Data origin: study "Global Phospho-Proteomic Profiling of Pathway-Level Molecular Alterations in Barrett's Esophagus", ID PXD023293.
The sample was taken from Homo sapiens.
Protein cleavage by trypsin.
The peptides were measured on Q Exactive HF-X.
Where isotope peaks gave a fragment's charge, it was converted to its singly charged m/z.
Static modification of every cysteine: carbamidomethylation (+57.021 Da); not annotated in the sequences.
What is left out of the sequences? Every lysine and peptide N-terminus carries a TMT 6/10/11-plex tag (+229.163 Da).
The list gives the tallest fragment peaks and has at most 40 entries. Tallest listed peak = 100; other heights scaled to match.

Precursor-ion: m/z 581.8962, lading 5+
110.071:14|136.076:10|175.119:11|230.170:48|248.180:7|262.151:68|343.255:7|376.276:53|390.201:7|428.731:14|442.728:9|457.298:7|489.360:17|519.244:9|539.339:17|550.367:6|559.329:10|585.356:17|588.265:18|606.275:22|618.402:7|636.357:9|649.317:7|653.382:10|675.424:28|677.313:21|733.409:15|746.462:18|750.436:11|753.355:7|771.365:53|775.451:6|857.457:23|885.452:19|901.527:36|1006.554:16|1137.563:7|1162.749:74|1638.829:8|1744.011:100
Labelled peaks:
m/z 376.28: y1 +K
m/z 539.34: y2 +Y
m/z 653.38: y3 +N
m/z 750.44: y4 +P
m/z 390.20: b1 +C
m/z 519.24: b2 +E
m/z 606.28: b3 +S
m/z 677.31: b4 +A
m/z 636.36: y3-NH3
m/z 733.41: y4-NH3
m/z 588.27: b3-H2O
m/z 649.32: a4
m/z 136.08: Y immonium
m/z 230.17: whole tag
Candidates: {"CESAPGCGVWQRPVIDNPNYK": "highly likely"}
Modifications: only the fixed ones
Molecular formula: C121[13C]8H199N33[15N]2O37S2
Calculated mass: 2904.4417 Da
Cleavages seen: 8 of 20
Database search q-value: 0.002
Order taken from the database: P5-N17